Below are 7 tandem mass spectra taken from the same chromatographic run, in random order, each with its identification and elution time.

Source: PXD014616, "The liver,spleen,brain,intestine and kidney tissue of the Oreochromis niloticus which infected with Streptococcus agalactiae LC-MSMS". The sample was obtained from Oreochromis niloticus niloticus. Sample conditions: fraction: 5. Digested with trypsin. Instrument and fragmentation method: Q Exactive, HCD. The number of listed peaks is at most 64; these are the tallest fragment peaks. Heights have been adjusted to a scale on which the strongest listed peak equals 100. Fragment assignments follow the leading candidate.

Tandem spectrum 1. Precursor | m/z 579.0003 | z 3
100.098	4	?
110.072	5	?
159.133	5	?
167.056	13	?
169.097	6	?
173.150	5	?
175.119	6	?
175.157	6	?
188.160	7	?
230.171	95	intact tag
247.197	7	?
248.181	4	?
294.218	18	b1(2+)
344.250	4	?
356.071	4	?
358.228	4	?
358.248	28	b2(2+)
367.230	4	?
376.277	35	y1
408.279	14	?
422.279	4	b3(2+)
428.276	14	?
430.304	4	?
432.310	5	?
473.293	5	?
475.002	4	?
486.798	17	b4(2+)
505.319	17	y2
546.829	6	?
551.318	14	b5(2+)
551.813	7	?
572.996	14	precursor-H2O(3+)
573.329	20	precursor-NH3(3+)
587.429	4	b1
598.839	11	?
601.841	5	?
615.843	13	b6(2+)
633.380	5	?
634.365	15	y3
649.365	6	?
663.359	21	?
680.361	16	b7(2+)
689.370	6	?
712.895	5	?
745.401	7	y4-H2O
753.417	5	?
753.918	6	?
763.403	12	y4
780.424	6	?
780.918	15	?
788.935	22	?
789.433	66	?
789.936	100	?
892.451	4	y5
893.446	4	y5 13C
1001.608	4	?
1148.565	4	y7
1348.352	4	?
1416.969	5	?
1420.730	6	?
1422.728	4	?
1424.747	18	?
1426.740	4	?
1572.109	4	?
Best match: (tmt)-K(tmt)QQEEEEK(tmt), 0.99
Recorded at 17.6 min

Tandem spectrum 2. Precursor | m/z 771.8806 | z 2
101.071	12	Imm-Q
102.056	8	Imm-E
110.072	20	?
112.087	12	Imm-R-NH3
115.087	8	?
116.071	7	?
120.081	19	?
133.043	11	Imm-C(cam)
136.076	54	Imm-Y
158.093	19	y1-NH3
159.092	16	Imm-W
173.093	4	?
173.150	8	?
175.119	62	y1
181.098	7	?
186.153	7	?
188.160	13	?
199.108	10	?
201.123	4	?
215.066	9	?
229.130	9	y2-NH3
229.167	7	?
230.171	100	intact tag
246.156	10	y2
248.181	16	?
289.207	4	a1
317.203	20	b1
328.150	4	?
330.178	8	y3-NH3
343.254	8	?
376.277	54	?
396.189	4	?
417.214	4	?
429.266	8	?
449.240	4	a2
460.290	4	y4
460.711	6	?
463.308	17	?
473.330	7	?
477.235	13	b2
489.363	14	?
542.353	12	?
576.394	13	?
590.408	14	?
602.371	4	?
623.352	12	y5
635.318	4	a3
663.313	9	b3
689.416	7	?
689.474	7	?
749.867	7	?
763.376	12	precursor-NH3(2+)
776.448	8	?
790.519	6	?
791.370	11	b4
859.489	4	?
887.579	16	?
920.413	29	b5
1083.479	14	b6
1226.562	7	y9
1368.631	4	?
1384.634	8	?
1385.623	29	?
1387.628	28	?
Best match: (tmt)-SC(cam)WQEYLTAR, 0.99
Recorded at 62.6 min

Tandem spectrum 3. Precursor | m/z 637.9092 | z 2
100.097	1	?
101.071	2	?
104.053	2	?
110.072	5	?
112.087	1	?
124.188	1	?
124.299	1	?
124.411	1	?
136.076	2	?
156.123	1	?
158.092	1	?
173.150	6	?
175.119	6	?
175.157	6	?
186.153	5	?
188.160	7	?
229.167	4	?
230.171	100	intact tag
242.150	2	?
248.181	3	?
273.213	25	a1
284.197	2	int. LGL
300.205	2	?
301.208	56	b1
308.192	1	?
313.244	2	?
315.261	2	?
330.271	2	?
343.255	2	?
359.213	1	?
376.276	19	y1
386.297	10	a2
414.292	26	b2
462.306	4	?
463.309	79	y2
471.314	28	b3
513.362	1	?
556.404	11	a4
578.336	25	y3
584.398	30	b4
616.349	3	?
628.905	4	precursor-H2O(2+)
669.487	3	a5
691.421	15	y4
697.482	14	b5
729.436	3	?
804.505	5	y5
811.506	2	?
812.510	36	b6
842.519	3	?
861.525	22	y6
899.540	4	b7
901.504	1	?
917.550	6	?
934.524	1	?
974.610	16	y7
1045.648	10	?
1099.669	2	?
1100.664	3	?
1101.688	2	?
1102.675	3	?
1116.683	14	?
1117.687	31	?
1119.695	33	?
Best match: (tmt)-ALGLIDSK(tmt), 0.95
Recorded at 56.6 min

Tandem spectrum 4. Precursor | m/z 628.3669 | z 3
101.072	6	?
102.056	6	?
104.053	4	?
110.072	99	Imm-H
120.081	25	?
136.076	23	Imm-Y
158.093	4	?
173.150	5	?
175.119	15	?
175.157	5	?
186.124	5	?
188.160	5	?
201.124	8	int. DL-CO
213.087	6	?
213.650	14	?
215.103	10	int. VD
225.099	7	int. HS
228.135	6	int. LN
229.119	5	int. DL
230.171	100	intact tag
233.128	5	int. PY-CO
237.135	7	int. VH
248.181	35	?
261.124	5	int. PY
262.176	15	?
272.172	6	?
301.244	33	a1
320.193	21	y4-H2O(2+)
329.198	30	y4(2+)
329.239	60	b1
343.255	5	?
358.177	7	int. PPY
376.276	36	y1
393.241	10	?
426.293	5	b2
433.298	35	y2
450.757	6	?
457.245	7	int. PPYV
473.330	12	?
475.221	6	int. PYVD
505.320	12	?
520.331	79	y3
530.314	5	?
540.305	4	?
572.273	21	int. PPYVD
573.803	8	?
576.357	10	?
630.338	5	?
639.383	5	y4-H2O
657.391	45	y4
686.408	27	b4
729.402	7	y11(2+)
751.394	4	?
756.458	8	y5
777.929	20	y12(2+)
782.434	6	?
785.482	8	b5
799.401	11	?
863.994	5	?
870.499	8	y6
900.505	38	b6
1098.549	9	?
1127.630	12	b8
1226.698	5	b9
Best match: (tmt)-VPPYVDLNVHSGK(tmt), 0.99
Recorded at 53.3 min

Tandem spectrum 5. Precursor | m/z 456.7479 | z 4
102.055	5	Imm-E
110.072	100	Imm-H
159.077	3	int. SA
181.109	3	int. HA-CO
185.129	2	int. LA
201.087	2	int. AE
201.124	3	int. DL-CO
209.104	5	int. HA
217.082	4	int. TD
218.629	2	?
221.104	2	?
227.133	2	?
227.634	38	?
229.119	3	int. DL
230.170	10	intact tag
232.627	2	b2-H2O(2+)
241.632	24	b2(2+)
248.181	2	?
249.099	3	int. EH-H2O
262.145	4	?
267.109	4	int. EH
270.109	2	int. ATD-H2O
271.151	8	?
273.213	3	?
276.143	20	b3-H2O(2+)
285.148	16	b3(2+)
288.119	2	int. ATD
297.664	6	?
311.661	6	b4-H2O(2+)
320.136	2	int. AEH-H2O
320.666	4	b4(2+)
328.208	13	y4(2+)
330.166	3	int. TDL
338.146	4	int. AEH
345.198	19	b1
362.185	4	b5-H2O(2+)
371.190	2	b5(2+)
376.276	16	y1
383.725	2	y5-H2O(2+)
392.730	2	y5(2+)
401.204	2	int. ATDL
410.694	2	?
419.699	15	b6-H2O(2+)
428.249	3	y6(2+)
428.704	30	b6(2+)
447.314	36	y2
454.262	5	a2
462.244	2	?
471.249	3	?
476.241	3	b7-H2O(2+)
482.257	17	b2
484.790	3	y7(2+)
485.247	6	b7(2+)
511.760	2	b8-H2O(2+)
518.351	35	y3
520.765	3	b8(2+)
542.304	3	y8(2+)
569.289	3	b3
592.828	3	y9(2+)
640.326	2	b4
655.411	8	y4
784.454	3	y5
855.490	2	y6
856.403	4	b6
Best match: (tmt)-DHSATDLAEHAAK(tmt), 0.99
Recorded at 27.6 min

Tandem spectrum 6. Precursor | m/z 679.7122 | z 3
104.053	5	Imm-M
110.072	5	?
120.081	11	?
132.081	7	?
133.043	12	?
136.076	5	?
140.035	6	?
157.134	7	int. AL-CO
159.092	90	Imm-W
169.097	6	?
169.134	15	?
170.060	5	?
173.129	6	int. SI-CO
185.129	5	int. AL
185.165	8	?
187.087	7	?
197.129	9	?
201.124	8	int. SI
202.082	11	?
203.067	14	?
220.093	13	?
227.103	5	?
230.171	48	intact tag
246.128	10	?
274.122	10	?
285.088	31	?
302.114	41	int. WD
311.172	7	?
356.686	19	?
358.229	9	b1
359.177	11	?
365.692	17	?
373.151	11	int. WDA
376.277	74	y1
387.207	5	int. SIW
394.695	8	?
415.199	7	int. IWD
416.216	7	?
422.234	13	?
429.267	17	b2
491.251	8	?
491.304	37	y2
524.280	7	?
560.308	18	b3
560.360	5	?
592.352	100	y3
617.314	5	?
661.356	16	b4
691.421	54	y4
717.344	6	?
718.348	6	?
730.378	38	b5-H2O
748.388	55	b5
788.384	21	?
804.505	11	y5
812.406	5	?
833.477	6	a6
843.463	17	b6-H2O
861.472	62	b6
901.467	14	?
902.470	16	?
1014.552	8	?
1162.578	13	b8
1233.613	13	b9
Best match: (tmt)-QAMTSIWDALVTDK(tmt), 0.99
Recorded at 88.7 min

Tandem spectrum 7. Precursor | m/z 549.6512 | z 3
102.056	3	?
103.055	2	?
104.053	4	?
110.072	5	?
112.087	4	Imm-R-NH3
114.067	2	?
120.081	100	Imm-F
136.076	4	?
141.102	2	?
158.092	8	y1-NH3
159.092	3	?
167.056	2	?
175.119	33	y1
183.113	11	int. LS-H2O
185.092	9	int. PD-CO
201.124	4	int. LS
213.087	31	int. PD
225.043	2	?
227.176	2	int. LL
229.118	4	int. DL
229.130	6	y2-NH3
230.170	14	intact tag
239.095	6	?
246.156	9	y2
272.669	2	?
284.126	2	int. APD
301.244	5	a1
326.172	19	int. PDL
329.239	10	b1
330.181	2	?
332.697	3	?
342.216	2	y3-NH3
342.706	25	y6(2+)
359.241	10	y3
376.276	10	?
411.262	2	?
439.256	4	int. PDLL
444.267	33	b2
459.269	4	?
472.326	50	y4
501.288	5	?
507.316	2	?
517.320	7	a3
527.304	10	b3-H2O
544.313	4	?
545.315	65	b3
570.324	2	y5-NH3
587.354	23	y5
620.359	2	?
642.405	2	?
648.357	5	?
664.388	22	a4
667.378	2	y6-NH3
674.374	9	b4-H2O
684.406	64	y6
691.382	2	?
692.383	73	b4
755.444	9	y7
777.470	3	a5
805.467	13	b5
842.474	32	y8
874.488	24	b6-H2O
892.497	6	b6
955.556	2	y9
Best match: (tmt)-VDTFLSAPDLLAR, 0.99
Recorded at 82.4 min